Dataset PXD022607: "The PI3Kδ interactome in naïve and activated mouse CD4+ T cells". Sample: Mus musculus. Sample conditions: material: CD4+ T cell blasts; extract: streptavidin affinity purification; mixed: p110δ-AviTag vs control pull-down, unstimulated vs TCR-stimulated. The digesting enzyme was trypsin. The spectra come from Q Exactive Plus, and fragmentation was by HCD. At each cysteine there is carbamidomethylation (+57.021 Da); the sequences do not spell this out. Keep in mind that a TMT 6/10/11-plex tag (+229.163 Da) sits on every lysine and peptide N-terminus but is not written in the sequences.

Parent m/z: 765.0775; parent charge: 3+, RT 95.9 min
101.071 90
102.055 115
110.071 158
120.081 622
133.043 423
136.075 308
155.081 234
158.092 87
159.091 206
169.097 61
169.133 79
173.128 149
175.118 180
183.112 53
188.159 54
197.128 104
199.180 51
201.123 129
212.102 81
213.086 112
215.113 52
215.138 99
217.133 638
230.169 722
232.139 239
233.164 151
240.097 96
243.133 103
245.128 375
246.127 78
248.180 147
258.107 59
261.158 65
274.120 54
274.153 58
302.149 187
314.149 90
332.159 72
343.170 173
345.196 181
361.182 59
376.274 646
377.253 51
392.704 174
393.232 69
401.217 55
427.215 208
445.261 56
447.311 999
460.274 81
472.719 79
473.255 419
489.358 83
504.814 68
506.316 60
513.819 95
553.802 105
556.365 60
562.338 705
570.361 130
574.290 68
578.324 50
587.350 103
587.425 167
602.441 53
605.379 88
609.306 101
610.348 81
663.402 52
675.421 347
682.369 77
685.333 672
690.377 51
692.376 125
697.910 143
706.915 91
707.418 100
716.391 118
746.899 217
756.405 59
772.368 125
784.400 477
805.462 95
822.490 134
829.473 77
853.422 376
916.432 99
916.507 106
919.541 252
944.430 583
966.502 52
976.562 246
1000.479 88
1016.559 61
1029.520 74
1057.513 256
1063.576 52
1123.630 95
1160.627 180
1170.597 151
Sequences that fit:
- DQPDVCILFGPFLDAK, 0.99
Monoisotopic mass: 2292.2230 Da; Mass error: -5.4 ppm; Share of listed intensity explained: 62%; Organism: Mus musculus; Neutral mass: 2292.211 Da
Matched peaks:
imm. Q 101.071
imm. F 120.081
imm. C(cam) 133.043
int GP 155.081
int PD 213.086
int PF-CO 217.133
whole tag 230.169
int LF-CO 233.164
int PF 245.128
int CI-CO 246.127
int LF 261.158
int CI 274.120
int FGP 302.149
b1 345.196
y1 376.274
a2 445.261
y2 447.311
y6^2 460.274
b2 473.255
y8-NH3^2 553.802
y3 562.338
y9-NH3^2 610.348
y4 675.421
b4 685.333
y11-NH3^2 746.899
a5 756.405
b5 784.400
y5-NH3 805.462
y5 822.490
a6 916.432
y6 919.541
b6 944.430
y15-NH3^2 966.502
y7 976.562
a7 1029.520
b7 1057.513
y8 1123.630
b8 1170.597